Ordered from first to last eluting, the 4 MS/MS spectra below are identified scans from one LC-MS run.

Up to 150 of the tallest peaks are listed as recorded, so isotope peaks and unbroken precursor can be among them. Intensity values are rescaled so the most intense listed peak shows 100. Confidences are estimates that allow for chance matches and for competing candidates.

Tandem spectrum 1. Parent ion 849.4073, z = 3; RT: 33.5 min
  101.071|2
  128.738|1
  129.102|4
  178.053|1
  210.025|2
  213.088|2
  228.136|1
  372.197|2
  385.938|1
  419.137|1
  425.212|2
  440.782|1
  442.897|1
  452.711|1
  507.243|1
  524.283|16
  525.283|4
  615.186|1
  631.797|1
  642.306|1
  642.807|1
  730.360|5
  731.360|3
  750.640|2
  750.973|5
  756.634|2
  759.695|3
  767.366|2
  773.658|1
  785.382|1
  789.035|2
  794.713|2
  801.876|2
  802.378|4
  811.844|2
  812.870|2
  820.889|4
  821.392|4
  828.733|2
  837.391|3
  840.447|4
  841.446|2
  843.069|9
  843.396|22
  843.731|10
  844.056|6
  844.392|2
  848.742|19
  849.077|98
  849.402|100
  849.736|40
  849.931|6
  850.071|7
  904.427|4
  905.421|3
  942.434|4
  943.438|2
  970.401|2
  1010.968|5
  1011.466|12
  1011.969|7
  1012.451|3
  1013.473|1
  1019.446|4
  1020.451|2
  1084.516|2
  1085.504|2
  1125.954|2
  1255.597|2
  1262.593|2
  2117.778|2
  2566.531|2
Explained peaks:
  425.21 y3 +RSY
  524.28 y4 +V
  767.37 y6 +QD
  904.43 y7 +H
  452.71 y7^2
  1019.45 y8 +N(+0.98)
  801.88 y14^2
  372.20 b3 +RSQ
  730.36 b6 +PFN
  942.43 b8 +PD
  1013.47 b9 +A
  507.24 b9^2
  1084.52 b10 +A
  642.31 b12^2 +QA
  820.89 b15^2 +NKN(+0.98)
  1010.97 b18^2 +HQD
  843.07 precursor-NH3^3
  101.07 imm Q
  525.28 y4 iso1
  642.81 b12^2 iso1
  731.36 b6 iso1
  802.38 y14^2 iso1
  821.39 b15^2 iso1
  843.40 precursor-NH3^3 iso1
  843.73 precursor-NH3^3 iso2
  943.44 b8 iso1
  1011.47 b18^2 iso1
  1011.97 b18^2 iso2
  1020.45 y8 iso1
Top hit: RSQPFNPDAAQANKN(+0.98)HQDVRSY selected as M+2
Estimated confidence: fairly confident
Competing matches: none found
Modifications: deamidation on N15
Bonds covered: 11 of 21

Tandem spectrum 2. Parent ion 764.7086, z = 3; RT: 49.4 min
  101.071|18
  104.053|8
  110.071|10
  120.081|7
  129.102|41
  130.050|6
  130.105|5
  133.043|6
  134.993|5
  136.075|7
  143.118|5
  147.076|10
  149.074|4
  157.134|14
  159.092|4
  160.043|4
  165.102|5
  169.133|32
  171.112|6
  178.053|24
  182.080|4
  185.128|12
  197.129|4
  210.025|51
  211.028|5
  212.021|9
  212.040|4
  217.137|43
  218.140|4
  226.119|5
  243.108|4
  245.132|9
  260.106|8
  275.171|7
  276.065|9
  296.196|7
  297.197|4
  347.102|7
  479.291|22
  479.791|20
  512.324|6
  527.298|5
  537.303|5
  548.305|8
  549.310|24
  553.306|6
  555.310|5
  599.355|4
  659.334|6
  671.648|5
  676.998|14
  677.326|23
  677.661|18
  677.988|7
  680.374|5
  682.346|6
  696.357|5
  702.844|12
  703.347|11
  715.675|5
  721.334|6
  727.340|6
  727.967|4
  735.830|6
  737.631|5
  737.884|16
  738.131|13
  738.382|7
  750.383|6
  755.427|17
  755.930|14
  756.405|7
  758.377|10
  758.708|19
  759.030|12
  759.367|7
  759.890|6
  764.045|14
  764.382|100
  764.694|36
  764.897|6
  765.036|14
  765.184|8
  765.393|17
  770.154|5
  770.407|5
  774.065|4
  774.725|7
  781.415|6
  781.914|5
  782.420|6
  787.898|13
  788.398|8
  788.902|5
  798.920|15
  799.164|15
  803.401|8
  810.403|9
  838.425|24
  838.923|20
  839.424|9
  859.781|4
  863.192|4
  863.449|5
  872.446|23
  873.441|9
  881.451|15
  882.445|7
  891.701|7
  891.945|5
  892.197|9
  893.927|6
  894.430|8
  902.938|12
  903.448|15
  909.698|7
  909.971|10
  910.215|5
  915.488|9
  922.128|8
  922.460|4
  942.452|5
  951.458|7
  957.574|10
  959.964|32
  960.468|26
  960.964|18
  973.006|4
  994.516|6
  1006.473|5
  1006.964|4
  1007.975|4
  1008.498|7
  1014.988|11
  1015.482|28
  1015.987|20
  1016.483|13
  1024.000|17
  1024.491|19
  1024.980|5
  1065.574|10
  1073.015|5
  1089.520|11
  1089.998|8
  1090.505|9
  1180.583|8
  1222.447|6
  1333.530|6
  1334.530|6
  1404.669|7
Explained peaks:
  182.08 y1 +Y
  553.31 y4 +SKR
  682.35 y5 +E
  810.40 y6 +Q
  881.45 y7 +A
  994.52 y8 +I
  1065.57 y9 +A
  1180.58 y10 +D
  659.33 y11^2 +H
  1404.67 y12 +S
  702.84 y12^2
  787.90 y14^2 +GI
  838.43 y15^2 +T
  902.94 y16^2 +E
  959.96 y17^2 +N
  1024.00 y18^2 +Q
  1089.52 y19^2 +M
  245.13 b2 +IM
  863.45 y7-H2O
  750.38 y13-H2O^2
  893.93 y16-H2O^2
  894.43 y16-NH3^2
  951.46 y17-NH3^2
  1014.99 y18-H2O^2
  1015.48 y18-NH3^2
  217.14 a2
  758.38 precursor-H2O^3
  758.71 precursor-NH3^3
  101.07 imm Q
  104.05 imm M
  110.07 imm H
  136.08 imm Y
  218.14 a2 iso1
  703.35 y12^2 iso1
  788.40 y14^2 iso1
  788.90 y14^2 iso2
  838.92 y15^2 iso1
  839.42 y15^2 iso2
  903.45 y16^2 iso1
  960.47 y17^2 iso1
  960.96 y17^2 iso2
  1015.99 y18-NH3^2 iso1
  1016.48 y18-NH3^2 iso2
Top hit: IMQNETGISHDAIAQESKRY selected as M+1
Estimated confidence: confident
Competing matches: none found
Modifications: none
Bonds covered: 16 of 19

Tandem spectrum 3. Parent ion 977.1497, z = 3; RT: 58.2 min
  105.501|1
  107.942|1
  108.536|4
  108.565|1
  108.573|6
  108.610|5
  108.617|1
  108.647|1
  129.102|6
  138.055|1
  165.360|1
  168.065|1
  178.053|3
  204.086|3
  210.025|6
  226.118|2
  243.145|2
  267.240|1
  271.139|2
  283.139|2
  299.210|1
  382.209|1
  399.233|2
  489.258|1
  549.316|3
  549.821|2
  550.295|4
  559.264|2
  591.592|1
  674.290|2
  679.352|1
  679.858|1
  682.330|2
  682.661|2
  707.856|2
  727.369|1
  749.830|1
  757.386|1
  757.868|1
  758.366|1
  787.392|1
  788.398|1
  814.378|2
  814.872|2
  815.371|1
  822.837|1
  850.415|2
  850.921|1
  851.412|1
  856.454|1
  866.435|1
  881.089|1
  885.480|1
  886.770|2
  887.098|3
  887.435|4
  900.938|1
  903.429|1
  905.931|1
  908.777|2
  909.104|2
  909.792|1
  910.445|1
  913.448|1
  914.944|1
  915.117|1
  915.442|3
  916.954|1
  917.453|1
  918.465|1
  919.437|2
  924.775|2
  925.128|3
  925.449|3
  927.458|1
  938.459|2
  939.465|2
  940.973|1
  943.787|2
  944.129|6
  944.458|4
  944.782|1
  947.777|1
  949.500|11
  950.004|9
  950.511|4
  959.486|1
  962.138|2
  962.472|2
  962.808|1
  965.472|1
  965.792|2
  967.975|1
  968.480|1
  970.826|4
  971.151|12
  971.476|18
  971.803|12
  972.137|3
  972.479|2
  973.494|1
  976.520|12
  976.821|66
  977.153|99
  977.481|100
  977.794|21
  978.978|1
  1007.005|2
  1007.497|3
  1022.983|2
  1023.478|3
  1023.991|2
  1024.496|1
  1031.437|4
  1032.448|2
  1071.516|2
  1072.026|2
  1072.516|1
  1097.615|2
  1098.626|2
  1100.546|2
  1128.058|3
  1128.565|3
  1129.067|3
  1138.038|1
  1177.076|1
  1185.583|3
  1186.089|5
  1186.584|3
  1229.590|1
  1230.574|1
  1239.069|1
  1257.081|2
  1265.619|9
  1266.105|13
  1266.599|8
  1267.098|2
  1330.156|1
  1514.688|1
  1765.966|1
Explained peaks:
  489.26 y3 +RQW
  1100.55 y9
  1229.59 y10 +E
  679.35 y11^2 +K
  707.86 y12^2 +G
  757.39 y13^2 +V
  949.50 y16^2 +ERV
  1007.01 y17^2 +D
  1128.06 y19^2 +LE
  1185.58 y20^2 +D
  1265.62 y21^2 +C(+57.02)
  886.77 y22^3 +K
  943.79 y24^3 +GN
  271.14 b3 +VGN
  399.23 b4 +K
  559.26 b5 +C(+57.02)
  674.29 b6 +D
  1031.44 b9 +LED
  757.87 b13^2
  850.42 b15^2 +GK
  914.94 b16^2 +E
  978.98 b17^2 +Q
  1071.52 b19^2 +GQ
  940.97 y16-NH3^2
  1177.08 y20-NH3^2
  1257.08 y21-NH3^2
  382.21 b4-NH3
  905.93 b16-H2O^2
  129.10 a2
  243.15 a3
  970.83 precursor-H2O^3
  971.15 precursor-NH3^3
  679.86 y11^2 iso1
  758.37 b13^2 iso1
  850.92 b15^2 iso1
  887.10 y22^3 iso1
  887.44 y22^3 iso2
  915.44 b16^2 iso1
  944.13 y24^3 iso1
  944.46 y24^3 iso2
  950.00 y16^2 iso1
  950.51 y16^2 iso2
  1032.45 b9 iso1
  1072.03 b19^2 iso1
  1128.57 y19^2 iso1
  1129.07 y19^2 iso2
  1186.09 y20^2 iso1
  1186.58 y20^2 iso2
Top hit: VGNKC(+57.02)DLEDERVVGKEQGQNLARQW selected as M+1
Estimated confidence: confident
Competing matches: none found
Modifications: carbamidomethylation on C5
Bonds covered: 15 of 24

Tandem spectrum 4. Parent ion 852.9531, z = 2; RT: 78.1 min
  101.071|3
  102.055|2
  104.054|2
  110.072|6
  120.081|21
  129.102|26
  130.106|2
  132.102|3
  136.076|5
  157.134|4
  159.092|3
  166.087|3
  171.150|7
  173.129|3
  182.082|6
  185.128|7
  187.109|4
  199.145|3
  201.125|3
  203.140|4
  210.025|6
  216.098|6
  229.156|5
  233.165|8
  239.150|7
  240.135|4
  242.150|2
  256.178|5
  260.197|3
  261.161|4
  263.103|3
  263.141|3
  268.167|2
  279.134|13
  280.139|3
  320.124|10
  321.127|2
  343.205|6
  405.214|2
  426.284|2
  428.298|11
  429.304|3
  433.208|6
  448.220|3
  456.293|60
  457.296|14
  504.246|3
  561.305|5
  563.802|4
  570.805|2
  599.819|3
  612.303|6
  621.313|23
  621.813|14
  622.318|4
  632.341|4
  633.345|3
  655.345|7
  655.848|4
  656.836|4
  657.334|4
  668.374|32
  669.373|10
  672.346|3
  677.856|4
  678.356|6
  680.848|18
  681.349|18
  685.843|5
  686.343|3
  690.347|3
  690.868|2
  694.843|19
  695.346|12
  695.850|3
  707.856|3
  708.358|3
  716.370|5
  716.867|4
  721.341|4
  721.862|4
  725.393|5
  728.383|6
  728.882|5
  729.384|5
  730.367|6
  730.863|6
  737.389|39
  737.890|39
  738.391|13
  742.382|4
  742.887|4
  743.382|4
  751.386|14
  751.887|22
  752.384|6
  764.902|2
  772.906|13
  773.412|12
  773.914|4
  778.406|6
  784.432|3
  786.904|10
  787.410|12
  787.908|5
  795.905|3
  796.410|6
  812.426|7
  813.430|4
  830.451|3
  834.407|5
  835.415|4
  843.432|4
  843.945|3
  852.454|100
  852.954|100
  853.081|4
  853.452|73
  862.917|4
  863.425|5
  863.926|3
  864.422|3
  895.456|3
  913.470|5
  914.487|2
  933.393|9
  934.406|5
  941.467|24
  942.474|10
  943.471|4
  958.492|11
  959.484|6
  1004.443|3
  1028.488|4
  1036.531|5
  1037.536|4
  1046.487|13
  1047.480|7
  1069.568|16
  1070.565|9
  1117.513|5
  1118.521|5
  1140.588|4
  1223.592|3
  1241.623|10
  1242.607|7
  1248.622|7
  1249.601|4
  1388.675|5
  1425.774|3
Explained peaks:
  132.10 y1 +L
  203.14 y2 +A
  1036.53 y10
  1248.62 y12 +PD
  256.18 b2 +VR
  343.21 b3 +S
  456.29 b4 +I
  668.37 b6 +PD
  725.39 b7 +G
  812.43 b8 +S
  941.47 b9 +E
  1069.57 b10 +K
  563.80 b11^2 +G
  1241.62 b12 +D
  621.31 b12^2
  1388.68 b13 +F
  694.84 b13^2
  751.39 b14^2 +I
  786.90 b15^2 +A
  185.13 y2-H2O
  672.35 y13-H2O^2
  239.15 b2-NH3
  1223.59 b12-H2O
  612.30 b12-H2O^2
  685.84 b13-H2O^2
  742.38 b14-H2O^2
  778.41 b15-NH3^2
  428.30 a4
  784.43 a8
  913.47 a9
  843.43 precursor-H2O^2
  843.95 precursor-NH3^2
  852.45 precursor^2
  320.12 int(GDF)
  433.21 int(GDFI)
  448.22 int(KGDF)
  102.06 imm E
  120.08 imm F
  321.13 int(GDF) iso1
  429.30 a4 iso1
  457.30 b4 iso1
  621.81 b12^2 iso1
  622.32 b12^2 iso2
  669.37 b6 iso1
  686.34 b13-H2O^2 iso1
  695.35 b13^2 iso1
  695.85 b13^2 iso2
  742.89 b14-H2O^2 iso1
  743.38 b14-H2O^2 iso2
  751.89 b14^2 iso1
  752.38 b14^2 iso2
  787.41 b15^2 iso1
  787.91 b15^2 iso2
  813.43 b8 iso1
  852.95 precursor^2 iso1
  853.45 precursor^2 iso2
  942.47 b9 iso1
  943.47 b9 iso2
  1037.54 y10 iso1
  1070.57 b10 iso1
Top hit: VRSIPDGSEKGDFIAL selected as M+1
Estimated confidence: confident
Competing matches: none found
Modifications: none
Bonds covered: 13 of 15

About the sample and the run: The sample under study is from Homo sapiens. Recorded for this sample: material: prefrontal cortex, sarkosyl-insoluble filament extract; clinical group: FTLD-TDP type C; extract: sarkosyl-insoluble, chymotrypsin digest; fraction: 3. The digesting enzyme was chymotrypsin. These are HCD spectra acquired on Q Exactive Plus.